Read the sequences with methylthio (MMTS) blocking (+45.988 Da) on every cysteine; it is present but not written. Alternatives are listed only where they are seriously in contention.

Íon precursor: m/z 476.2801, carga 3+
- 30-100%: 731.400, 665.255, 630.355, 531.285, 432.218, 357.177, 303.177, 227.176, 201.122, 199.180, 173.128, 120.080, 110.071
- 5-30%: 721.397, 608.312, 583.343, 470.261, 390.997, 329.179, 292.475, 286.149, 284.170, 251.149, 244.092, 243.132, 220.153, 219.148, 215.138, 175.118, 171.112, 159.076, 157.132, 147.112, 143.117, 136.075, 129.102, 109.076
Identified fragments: y1 +R (175.12), y2 +Q (303.18), y3 +E (432.22), y4 +V (531.29), y5 +V (630.36), y6 +T (731.40), b2 +LL (227.18), b5 +IEN (583.34), y2-NH3 (286.15), a2 (199.18), TV-CO internal (173.13), TV internal (201.12), IT internal (215.14), IE internal (243.13), EN internal (244.09), NIT internal (329.18), IEN internal (357.18), LIEN internal (470.26)
Assignment: LLIENITVVEQR
Estimated confidence: near certain
Modified residues: none; Elemental formula: C63H111N17O20; Calculated monoisotopic mass: 1425.8191 Da; Backbone bonds with an ion: 8 of 11; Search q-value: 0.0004; Protein match: Alpha-factor-transporting ATPase (STE6, P12866); Taxon: Saccharomyces cerevisiae; Neutral mass: 1425.818 Da

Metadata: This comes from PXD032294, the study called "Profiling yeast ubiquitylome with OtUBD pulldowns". The sample was sourced from Saccharomyces cerevisiae. Cleaved with trypsin. The instrument used was Q Exactive.